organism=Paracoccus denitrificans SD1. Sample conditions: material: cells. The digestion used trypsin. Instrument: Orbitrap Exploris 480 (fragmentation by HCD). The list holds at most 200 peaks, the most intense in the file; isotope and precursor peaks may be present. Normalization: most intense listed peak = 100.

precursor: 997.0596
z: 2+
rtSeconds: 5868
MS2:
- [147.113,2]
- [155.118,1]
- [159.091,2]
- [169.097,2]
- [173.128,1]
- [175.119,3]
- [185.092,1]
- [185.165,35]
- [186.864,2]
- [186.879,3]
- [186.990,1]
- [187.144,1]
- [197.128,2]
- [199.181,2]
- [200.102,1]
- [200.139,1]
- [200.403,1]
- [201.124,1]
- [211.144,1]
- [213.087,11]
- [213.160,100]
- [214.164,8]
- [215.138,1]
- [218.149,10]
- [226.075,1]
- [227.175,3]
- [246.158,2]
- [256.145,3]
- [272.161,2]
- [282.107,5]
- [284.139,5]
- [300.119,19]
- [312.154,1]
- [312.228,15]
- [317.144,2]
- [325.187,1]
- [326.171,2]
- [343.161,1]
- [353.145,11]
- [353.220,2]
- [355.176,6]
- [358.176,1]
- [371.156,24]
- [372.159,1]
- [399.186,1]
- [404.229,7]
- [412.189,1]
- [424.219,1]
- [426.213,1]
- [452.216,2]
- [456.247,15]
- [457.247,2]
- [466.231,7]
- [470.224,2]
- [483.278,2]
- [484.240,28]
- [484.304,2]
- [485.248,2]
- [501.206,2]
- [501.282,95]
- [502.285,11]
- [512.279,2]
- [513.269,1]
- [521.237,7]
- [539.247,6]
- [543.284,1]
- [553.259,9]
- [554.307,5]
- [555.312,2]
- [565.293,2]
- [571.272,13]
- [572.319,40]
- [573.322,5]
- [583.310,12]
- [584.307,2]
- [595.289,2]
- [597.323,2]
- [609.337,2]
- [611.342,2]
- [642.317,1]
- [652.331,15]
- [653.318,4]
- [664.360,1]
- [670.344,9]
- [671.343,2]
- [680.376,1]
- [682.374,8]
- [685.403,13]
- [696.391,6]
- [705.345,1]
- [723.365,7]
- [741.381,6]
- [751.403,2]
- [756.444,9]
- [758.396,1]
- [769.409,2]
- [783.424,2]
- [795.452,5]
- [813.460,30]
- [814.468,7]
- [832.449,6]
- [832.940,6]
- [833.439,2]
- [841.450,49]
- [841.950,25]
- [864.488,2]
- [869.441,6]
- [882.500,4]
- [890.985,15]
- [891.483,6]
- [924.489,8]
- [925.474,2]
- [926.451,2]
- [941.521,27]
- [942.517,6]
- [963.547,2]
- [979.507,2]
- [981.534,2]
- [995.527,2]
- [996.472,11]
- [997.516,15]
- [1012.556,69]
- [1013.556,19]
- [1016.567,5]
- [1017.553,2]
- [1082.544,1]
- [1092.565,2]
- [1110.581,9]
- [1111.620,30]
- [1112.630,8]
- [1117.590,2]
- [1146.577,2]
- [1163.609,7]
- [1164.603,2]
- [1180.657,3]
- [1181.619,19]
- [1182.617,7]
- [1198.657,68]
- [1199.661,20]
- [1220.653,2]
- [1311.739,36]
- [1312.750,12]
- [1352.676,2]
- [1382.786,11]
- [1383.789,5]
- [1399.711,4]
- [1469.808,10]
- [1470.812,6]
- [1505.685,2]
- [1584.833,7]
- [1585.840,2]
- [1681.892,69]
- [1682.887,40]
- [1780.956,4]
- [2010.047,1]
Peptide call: LVVPDSALSVAQGAIAPWAK
Match confidence: 99%
Other candidates: none found
Monoisotopic mass: 1992.1044 Da; Error: +0.1 ppm; Bond coverage: 18 of 19; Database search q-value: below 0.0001; Protein match: UvrABC system protein A (uvrA, A1B4A0); Residues: 303-322
Peaks accounted for: y(1) at 147.11, immonium W at 159.09, internal AP at 169.10, internal PD-CO at 185.09, a(2) at 185.17, internal VP at 197.13, internal AQ at 200.10, y(2)-H2O at 200.14, y(2)-NH3 at 201.12, internal PD at 213.09, b(2) at 213.16, b(2) isotope at 214.16, y(2) at 218.15, internal PW-CO at 256.15, internal SAL at 272.16, internal PDS-H2O at 282.11, internal PW at 284.14, internal PDS at 300.12, internal VPD at 312.15, b(3) at 312.23, internal AIAP at 353.22, internal APW at 355.18, internal PDSA at 371.16, internal PDSA isotope at 372.16, internal VPDS at 399.19, y(3) at 404.23, internal APWA at 426.21, internal PDSAL at 484.24, internal PDSAL isotope at 485.25, y(4) at 501.28, y(4) isotope at 502.29, internal PDSALS at 571.27, y(5) at 572.32, y(5) isotope at 573.32, b(6) at 611.34, b(7)-H2O at 664.36, b(7) at 682.37, y(6) at 685.40, y(7) at 756.44, y(8) at 813.46, y(8) isotope at 814.47, y(17)-H2O++ at 832.45, y(17)-NH3++ at 832.94, y(17)-NH3++ isotope at 833.44, y(17)++ at 841.45, y(17)++ isotope at 841.95, b(9)-H2O at 864.49, b(9) at 882.50, y(18)++ at 890.99, y(18)++ isotope at 891.48, y(9)-NH3 at 924.49, y(9) at 941.52, y(9) isotope at 942.52, b(10)-H2O at 963.55, y(10) at 1012.56, y(10) isotope at 1013.56, y(11) at 1111.62, y(11) isotope at 1112.63, b(12) at 1180.66, y(12) at 1198.66, y(12) isotope at 1199.66, b(13)-NH3 at 1220.65, y(13) at 1311.74, y(13) isotope at 1312.75, y(14) at 1382.79, y(14) isotope at 1383.79, y(15) at 1469.81, y(15) isotope at 1470.81, y(16) at 1584.83, y(16) isotope at 1585.84, y(17) at 1681.89, y(17) isotope at 1682.89, y(18) at 1780.96